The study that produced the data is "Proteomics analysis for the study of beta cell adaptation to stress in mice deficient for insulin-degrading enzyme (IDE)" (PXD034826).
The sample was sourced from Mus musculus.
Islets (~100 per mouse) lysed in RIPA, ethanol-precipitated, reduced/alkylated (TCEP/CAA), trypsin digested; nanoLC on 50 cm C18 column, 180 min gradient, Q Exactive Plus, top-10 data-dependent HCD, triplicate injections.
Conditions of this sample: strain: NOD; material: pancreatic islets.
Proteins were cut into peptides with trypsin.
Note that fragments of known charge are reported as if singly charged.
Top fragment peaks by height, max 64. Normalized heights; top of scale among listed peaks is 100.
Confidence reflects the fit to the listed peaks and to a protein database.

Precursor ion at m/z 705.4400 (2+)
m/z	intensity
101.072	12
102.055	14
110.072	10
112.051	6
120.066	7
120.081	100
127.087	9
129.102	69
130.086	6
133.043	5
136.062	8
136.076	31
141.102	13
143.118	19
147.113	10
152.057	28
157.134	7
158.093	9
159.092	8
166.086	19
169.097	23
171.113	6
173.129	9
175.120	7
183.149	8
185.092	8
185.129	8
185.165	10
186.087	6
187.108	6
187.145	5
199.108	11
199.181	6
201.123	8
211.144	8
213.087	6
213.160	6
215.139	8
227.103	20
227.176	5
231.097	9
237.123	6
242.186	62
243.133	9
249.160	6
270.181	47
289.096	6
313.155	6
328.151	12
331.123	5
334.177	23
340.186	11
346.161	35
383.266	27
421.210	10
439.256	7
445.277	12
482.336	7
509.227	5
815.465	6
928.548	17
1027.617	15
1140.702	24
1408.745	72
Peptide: [Carbamidomethyl]-VLLVLELQGLQK
Probability correct: 0.55
Close rivals: nothing close
Peak assignments: 129.102 = a1, 242.186 = a2, 270.181 = b2, 383.266 = b3, 1140.702 = y10, 928.548 = y8, 1027.617 = y9, 102.055 = Imm-E, 445.277 = y4, 101.072 = Imm-Q, 147.113 = y1, 482.336 = b4, 815.465 = y7, 130.086 = y1-NH3